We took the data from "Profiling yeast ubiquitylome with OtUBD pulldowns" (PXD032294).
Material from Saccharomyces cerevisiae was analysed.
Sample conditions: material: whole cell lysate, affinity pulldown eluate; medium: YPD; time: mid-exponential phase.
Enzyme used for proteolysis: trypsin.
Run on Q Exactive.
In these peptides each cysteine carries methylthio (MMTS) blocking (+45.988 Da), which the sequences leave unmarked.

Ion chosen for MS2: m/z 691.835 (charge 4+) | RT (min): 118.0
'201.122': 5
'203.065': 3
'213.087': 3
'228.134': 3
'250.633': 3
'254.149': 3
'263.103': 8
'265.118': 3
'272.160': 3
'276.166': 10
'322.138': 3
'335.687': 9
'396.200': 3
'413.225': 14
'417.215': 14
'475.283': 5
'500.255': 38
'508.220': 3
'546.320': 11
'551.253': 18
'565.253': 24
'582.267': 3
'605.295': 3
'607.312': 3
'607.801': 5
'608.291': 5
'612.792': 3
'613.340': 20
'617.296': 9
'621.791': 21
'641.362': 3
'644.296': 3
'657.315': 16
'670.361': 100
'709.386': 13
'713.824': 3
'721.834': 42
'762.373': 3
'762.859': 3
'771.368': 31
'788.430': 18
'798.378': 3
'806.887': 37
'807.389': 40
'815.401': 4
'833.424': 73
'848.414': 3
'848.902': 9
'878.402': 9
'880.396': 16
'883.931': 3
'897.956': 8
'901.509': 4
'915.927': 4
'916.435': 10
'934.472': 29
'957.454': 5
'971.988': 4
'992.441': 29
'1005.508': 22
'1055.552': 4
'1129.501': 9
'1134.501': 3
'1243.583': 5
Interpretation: GVDRESYANHLAEVAM[+15.9949]ATYGLSHTR
Confidence: 99%
Alternatives: nothing close
Theoretical neutral mass: 2763.3035 Da | Taxon: Saccharomyces cerevisiae | Order not shown by the fragments: G1-S6, Y7-A8, T24-R25
Ion assignments: 201.122 LS internal, 250.633 y4 2+, 265.118 TY internal, 276.166 y2, 322.138 SYA internal, 335.687 y6 2+, 396.200 y3-NH3, 413.225 y3, 417.215 y7 2+, 500.255 y4, 565.253 b10 2+, 612.792 b11-H2O 2+, 613.340 y5, 621.791 b11 2+, 644.296 b6, 657.315 b12 2+, 670.361 y6, 721.834 b13 2+, 762.859 b14-NH3 2+, 771.368 b14 2+, 798.378 b15-NH3 2+, 806.887 b15 2+, 807.389 b15 2+ isotope, 833.424 y7, 878.402 b8, 880.396 b16 2+, 915.927 b17 2+, 934.472 y8, 992.441 b9, 1005.508 y9, 1129.501 b10